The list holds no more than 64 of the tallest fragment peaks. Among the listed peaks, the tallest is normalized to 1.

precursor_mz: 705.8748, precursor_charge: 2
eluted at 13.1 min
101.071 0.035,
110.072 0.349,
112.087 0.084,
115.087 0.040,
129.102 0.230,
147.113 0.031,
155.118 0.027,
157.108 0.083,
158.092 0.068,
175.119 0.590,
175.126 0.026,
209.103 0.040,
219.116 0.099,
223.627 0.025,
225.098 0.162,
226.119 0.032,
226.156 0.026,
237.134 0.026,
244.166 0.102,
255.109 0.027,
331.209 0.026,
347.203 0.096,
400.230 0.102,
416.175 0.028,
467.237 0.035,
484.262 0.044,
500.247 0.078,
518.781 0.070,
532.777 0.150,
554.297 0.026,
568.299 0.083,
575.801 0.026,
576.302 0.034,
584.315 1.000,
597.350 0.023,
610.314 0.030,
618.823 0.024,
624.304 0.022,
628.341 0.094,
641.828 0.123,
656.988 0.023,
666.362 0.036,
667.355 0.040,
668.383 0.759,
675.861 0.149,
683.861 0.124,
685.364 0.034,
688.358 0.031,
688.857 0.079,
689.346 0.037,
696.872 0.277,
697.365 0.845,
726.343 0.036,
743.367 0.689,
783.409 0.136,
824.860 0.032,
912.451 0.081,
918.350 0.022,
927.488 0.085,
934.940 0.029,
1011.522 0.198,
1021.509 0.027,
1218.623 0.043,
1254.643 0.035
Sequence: KDRVEDALHATR, very high
PTMs: none
Monoisotopic mass: 1409.7375 Da
Error: -1.8 ppm
Bonds covered: 11 of 11
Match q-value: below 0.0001
From protein: Chaperonin GroEL (groL1, B6ENX0)
Measured neutral mass: 1409.735 Da
Order not shown by the fragments: none
Annotated peaks: 110.072 immonium H, 112.087 immonium R-NH3, 157.108 y1-H2O, 158.092 y1-NH3, 175.119 y1, 209.103 HA internal, 226.119 b2-H2O, 347.203 y3, 400.230 b3, 467.237 y4-NH3, 484.262 y4, 500.247 DRVE internal, 532.777 b9²⁺, 568.299 b10²⁺, 575.801 y10-NH3²⁺, 576.302 y10-NH3²⁺ isotope, 584.315 y10²⁺, 597.350 y5, 618.823 b11²⁺, 628.341 b5, 641.828 y11²⁺, 668.383 y6, 696.872 precursor-H2O²⁺, 697.365 precursor-NH3²⁺, 726.343 b6-NH3, 743.367 b6, 783.409 y7, 912.451 y8, 927.488 b8, 1011.522 y9, 1218.623 b11-H2O

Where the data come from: Sample source (organism): Aliivibrio salmonicida LFI1238. Experimental condition: strain: LFI1238; medium: minimal medium with 1% beta-chitin as sole carbon source; time: mid-exponential phase. Enzyme used for proteolysis: trypsin. Measured on Q Exactive (HCD).